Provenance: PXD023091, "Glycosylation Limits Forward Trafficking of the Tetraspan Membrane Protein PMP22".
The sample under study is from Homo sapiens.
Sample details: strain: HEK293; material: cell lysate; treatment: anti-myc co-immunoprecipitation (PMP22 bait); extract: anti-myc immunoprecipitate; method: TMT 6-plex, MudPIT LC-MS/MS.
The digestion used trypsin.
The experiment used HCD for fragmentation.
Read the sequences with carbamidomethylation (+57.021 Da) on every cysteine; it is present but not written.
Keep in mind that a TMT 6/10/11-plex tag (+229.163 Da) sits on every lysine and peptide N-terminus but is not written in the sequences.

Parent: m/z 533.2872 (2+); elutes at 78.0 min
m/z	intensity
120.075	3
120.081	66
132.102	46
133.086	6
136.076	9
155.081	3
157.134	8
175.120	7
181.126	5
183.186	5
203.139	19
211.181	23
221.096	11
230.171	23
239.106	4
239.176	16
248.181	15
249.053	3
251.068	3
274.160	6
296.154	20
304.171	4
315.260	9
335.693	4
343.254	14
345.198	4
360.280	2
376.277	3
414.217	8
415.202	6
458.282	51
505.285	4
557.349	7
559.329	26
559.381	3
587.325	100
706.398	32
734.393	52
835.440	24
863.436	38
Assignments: 120.08 (F immonium), 132.10 (y1), 203.14 (y2), 230.17 (whole tag), 315.26 (a1), 343.25 (b1), 458.28 (b2), 559.33 (a3), 587.33 (b3), 706.40 (a4), 734.39 (b4), 835.44 (a5), 863.44 (b5)
Interpretation: IDEFEAL
Confidence: 0.60
Not ruled out: LDEFEAL [0.35]
Leucine and isoleucine cannot be told apart here.
Precursor neutral mass: 1064.560 Da